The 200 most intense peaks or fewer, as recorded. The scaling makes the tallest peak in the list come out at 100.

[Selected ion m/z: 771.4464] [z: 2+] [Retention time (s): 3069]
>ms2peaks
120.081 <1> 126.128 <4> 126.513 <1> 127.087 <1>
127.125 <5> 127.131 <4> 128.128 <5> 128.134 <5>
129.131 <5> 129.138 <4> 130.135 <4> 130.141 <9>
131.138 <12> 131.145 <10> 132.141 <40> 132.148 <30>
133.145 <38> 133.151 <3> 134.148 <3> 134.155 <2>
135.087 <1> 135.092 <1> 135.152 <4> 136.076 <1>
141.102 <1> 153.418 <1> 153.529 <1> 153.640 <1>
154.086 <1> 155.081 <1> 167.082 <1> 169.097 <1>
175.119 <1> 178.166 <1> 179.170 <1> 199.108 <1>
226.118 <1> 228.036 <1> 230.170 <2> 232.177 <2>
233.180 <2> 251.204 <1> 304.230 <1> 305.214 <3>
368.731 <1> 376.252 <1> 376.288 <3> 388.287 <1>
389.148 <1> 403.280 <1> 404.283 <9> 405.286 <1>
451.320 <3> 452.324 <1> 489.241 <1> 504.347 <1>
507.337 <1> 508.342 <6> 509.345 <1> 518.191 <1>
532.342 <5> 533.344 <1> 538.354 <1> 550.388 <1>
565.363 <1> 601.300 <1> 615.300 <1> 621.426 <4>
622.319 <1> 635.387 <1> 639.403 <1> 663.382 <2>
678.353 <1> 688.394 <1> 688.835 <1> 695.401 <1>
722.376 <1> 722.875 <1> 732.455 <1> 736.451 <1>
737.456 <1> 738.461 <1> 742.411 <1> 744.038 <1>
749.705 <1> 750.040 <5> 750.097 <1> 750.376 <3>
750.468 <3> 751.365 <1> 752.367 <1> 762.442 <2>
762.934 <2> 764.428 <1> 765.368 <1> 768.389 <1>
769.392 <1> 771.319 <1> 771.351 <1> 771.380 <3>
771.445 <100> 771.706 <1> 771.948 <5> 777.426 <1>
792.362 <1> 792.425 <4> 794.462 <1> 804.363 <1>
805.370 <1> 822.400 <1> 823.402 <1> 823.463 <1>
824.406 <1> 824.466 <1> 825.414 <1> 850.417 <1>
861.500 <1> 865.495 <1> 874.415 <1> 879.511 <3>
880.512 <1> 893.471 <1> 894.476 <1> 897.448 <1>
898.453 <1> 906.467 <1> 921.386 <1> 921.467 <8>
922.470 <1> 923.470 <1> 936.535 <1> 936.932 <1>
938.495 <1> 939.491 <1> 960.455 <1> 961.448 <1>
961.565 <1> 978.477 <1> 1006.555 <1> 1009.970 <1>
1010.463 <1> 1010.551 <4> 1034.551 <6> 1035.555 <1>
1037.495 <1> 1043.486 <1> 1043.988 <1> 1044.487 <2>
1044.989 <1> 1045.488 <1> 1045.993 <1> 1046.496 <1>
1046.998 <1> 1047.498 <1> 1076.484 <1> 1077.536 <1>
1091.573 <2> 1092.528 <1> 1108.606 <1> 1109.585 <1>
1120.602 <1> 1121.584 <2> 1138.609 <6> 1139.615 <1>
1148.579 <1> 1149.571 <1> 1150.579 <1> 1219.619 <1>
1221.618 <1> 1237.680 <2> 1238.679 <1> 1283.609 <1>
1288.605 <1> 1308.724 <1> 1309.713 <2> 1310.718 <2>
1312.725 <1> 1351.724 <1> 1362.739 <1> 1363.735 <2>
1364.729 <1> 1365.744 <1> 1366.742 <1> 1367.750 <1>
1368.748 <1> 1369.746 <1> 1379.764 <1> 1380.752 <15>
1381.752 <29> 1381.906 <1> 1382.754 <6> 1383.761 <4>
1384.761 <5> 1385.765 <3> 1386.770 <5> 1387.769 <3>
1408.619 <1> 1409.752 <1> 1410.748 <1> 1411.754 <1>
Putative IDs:
1. (tmtpro)-VQMEELGK(tmtpro) - confident, 99%
Modified residues: a TMTpro tag on the N-terminus and a TMTpro tag on K8; Molecular formula: C55[13C]14H118N12[15N]4O20S; Calculated monoisotopic mass: 1540.8780 Da; Error: +0.2 ppm; Cleavages seen: 7 of 7; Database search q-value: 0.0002; Protein's organism: Mus musculus; Order not shown by the fragments: none
Peak annotations: p^2 (771.445) | tag reporter (132.141) | tag reporter (133.145) | tag reporter (132.148) | tag reporter (131.138) | tag reporter (131.145) | tag reporter (130.141) | b1 (404.283) | b5 (921.467) | y2 (508.342) | y7 (1138.609) | b6 (1034.551) | tag reporter (129.131) | b2 (532.342) | p^2 M+1 (771.948) | tag reporter (128.128) | tag reporter (127.125) | tag reporter (128.134) | tag reporter (127.131) | tag reporter (126.128) | b4 (792.425) | y3 (621.426) | tag reporter (130.135) | tag reporter (129.138) | y6 (1010.551) | tag reporter (135.152) | y1 (451.320) | tag ion (305.214) | a1 (376.288) | y4 (750.468) | tag reporter (134.148) | y5 (879.511) | tag reporter (133.151) | tag reporter (134.155) | b3 (663.382) | b7 (1091.573) | p-H2O^2 (762.442) | y7-NH3 (1121.584) | y7-H2O (1120.602) | b5 M+1 (922.470) | a5 (893.471) | a3 (635.387) | y4-H2O (732.455) | y7 M+1 (1139.615) | a2 (504.347) | a4 (764.428) | b6 M+1 (1035.555) | b5 M+2 (923.470) | a6 (1006.555) | y5-H2O (861.500) | y1 M+1 (452.324) | b2 M+1 (533.344) | y2 M+1 (509.345) | b1 M+1 (405.286) | internal QMEE (518.191) | a5 M+1 (894.476) | y5 M+1 (880.512) | internal QME (389.148)

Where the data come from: This sample is of Mus musculus origin. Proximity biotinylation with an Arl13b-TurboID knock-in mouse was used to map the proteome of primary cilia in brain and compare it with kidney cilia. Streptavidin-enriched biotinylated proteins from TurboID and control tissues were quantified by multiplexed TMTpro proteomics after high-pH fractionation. The sample: extract: streptavidin-enriched biotinylated proteins; fraction: fraction 5. Protease used: trypsin. Fragmentation type: HCD.